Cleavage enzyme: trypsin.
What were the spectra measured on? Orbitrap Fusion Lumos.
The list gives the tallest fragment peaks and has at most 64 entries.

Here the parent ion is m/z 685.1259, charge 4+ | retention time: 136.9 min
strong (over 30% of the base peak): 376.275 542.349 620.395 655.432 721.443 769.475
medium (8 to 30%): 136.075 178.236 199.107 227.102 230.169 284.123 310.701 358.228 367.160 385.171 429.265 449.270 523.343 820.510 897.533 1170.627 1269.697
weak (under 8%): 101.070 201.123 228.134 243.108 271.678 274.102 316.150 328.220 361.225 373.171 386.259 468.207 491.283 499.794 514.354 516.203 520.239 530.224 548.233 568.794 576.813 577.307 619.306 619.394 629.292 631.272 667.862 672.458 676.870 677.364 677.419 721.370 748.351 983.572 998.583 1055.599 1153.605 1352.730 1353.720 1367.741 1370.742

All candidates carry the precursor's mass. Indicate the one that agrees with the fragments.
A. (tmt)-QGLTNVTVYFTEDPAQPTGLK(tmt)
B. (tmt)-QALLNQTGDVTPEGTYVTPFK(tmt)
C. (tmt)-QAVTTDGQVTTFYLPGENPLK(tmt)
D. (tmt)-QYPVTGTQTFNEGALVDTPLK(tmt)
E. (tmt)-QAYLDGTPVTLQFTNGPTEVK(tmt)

B: (tmt)-QALLNQTGDVTPEGTYVTPFK(tmt). A count of matched b and y ions gives 3 for A, 20 for B, 4 for C, 3 for D and 3 for E.

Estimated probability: 99%
Explained peaks: 101.070 immonium Q, 136.075 immonium Y, 199.107 internal-TP, 201.123 internal-VT, 227.102 internal-PE, 228.134 internal-LN, 230.169 whole tag, 243.108 internal-NQ, 274.102 internal-TGD, 284.123 internal-PEG, 310.701 y3++, 316.150 internal-DVT, 358.228 b1, 361.225 y4++, 373.171 internal-TGDV, 376.275 y1, 385.171 internal-TPEG, 429.265 b2, 514.354 a3, 523.343 y2, 542.349 b3, 548.233 internal-PEGTY, 620.395 y3, 655.432 b4, 721.443 y4, 769.475 b5, 820.510 y5, 897.533 b6, 983.572 y6, 998.583 b7, 1055.599 b8, 1153.605 b9-NH3, 1170.627 b9, 1269.697 b10, 1352.730 b11-H2O, 1353.720 b11-NH3, 1367.741 y10, 1370.742 b11